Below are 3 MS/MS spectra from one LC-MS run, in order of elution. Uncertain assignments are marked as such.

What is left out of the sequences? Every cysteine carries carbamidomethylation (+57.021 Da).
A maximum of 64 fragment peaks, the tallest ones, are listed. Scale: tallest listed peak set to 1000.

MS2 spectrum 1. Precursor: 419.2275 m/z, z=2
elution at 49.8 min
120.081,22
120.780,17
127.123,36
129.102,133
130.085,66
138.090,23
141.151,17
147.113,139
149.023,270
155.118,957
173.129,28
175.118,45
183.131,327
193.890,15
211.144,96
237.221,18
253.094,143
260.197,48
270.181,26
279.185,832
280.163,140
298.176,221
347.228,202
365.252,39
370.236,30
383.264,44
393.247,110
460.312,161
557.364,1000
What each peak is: y1 = 147.113; y2 = 260.197; y3 = 347.228; y4 = 460.312; y5 = 557.364; y5^2+ = 279.185; y1-18 = 129.102; y1-17 = 130.085; y5-18^2+ = 270.181; b3-98 = 280.163; b4-98 = 393.247; a2 = 253.094; prec-98^2+ = 370.236; IP internal = 211.144; PLS internal = 298.176
Likeliest peptide: S[Phospho]IPLSIK, 90%
Modifications: phosphorylation on S1
Cleavages seen: 5 of 6
Precursor neutral mass: 836.440 Da

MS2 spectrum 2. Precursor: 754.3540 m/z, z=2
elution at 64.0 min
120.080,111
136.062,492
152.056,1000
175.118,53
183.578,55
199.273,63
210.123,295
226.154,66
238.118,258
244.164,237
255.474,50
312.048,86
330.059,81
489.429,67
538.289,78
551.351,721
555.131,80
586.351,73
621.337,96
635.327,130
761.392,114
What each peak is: none made
Likeliest peptide: none found
Precursor neutral mass: 1506.693 Da

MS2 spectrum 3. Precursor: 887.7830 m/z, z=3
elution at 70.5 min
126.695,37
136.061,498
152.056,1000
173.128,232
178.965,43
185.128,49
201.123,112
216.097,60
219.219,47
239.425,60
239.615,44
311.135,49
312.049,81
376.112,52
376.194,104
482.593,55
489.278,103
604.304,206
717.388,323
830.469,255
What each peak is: none made
Likeliest peptide: not identified
Precursor neutral mass: 2660.327 Da

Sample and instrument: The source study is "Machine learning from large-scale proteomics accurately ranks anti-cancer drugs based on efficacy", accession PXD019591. The sample was sourced from Homo sapiens. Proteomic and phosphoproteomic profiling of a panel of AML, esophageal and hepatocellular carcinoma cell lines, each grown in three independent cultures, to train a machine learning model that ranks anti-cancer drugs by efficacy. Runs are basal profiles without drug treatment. Experimental condition: material: cancer cell line. The protease here was trypsin. Spectra were acquired on Q Exactive Plus.